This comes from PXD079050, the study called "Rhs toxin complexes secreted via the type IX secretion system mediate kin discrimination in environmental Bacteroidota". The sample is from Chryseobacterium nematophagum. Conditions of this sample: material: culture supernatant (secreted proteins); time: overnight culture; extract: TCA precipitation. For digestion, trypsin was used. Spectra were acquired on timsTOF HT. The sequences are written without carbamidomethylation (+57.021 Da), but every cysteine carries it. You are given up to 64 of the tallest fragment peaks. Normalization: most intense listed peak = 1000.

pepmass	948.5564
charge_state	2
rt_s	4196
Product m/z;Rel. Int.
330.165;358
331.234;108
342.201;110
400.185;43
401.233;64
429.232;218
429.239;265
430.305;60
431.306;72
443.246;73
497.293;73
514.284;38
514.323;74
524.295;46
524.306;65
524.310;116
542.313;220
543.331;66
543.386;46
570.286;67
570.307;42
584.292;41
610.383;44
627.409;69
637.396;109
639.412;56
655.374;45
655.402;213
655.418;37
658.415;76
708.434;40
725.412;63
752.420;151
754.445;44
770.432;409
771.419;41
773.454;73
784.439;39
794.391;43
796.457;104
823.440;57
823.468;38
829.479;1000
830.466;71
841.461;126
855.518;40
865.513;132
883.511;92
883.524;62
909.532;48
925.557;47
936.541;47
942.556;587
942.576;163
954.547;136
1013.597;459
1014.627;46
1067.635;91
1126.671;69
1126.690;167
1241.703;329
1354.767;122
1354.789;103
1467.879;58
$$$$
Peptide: SIEVLLDLALGNDIVIAK, probability 0.99
PTMs: none; Precursor error: +0.2 ppm; Bond coverage: 12 of 17; Observed mass: 1895.098 Da; Residues whose order the peaks leave open: S1-E3, G11-N12, I16-K18
Fragment matches: 330.17: b3 | 331.23: y3 | 342.20: int(IEV) | 400.19: int(LGND) | 429.23: b4 | 430.31: y4 | 514.32: a5 | 524.31: b5-H2O | 542.31: b5 | 543.39: y5 | 627.41: a6 | 637.40: b6-H2O | 655.40: b6 | 658.42: y6 | 752.42: b7-H2O | 754.45: y7-H2O | 770.43: b7 | 829.48: y8 | 855.52: a8 | 865.51: b8-H2O | 883.51: b8 | 936.54: b9-H2O | 942.56: y9 | 954.55: b9 | 1013.60: y10 | 1067.64: b10 | 1126.69: y11 | 1241.70: y12 | 1354.79: y13 | 1467.88: y14